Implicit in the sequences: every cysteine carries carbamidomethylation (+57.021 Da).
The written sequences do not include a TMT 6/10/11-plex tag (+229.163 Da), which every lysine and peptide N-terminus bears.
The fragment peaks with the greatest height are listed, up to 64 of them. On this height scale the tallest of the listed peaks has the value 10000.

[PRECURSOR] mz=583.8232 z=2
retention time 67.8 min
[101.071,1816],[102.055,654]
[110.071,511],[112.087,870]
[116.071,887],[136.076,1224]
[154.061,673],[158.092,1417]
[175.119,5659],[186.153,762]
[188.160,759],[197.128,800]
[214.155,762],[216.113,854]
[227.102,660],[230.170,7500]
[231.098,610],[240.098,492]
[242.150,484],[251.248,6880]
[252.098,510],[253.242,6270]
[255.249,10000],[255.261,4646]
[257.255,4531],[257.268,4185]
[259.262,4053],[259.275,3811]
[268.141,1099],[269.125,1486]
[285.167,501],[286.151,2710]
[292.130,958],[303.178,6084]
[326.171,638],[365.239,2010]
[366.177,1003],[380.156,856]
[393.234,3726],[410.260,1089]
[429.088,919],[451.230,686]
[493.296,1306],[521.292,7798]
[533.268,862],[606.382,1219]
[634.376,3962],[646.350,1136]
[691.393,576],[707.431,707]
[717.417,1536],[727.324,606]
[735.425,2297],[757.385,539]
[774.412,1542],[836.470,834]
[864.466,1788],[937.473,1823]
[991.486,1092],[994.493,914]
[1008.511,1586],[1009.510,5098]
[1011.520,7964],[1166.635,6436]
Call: YQLTEQR, very strong, 99%
Modified residues: only the fixed ones
Molecular formula: C48[13C]4H84N13[15N]O16
Calculated monoisotopic mass: 1165.6294 Da
Error: +2.1 ppm
Cleavages seen: 6 of 6
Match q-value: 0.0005
Peak labels:
[101.071,1816] [imm Q],[102.055,654] [imm E]
[110.071,511] [unknown],[112.087,870] [imm R-17]
[116.071,887] [unknown],[136.076,1224] [imm Y]
[154.061,673] [unknown],[158.092,1417] [y1-17]
[175.119,5659] [y1],[186.153,762] [unknown]
[188.160,759] [unknown],[197.128,800] [unknown]
[214.155,762] [unknown],[216.113,854] [unknown]
[227.102,660] [unknown],[230.170,7500] [tag ion]
[231.098,610] [unknown],[240.098,492] [unknown]
[242.150,484] [unknown],[251.248,6880] [unknown]
[252.098,510] [unknown],[253.242,6270] [unknown]
[255.249,10000] [unknown],[255.261,4646] [unknown]
[257.255,4531] [unknown],[257.268,4185] [unknown]
[259.262,4053] [unknown],[259.275,3811] [unknown]
[268.141,1099] [unknown],[269.125,1486] [unknown]
[285.167,501] [y2-18],[286.151,2710] [y2-17]
[292.130,958] [unknown],[303.178,6084] [y2]
[326.171,638] [unknown],[365.239,2010] [a1]
[366.177,1003] [unknown],[380.156,856] [unknown]
[393.234,3726] [b1],[410.260,1089] [unknown]
[429.088,919] [unknown],[451.230,686] [unknown]
[493.296,1306] [a2],[521.292,7798] [b2]
[533.268,862] [y4],[606.382,1219] [a3]
[634.376,3962] [b3],[646.350,1136] [y5]
[691.393,576] [unknown],[707.431,707] [a4]
[717.417,1536] [b4-18],[727.324,606] [unknown]
[735.425,2297] [b4],[757.385,539] [y6-17]
[774.412,1542] [y6],[836.470,834] [a5]
[864.466,1788] [b5],[937.473,1823] [unknown]
[991.486,1092] [unknown],[994.493,914] [unknown]
[1008.511,1586] [unknown],[1009.510,5098] [unknown]
[1011.520,7964] [unknown],[1166.635,6436] [precursor]

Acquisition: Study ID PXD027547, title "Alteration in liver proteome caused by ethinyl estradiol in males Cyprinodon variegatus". Species: Cyprinodon variegatus. Sample conditions: run type: fraction series; material: liver; sex: male; TMT mix: 5 ethinyl estradiol 100 ng/L pools and 5 solvent control (DMSO) pools; time: 7 days exposure. Enzymatic digestion was performed using trypsin. Note that the instrument was LTQ Orbitrap Elite.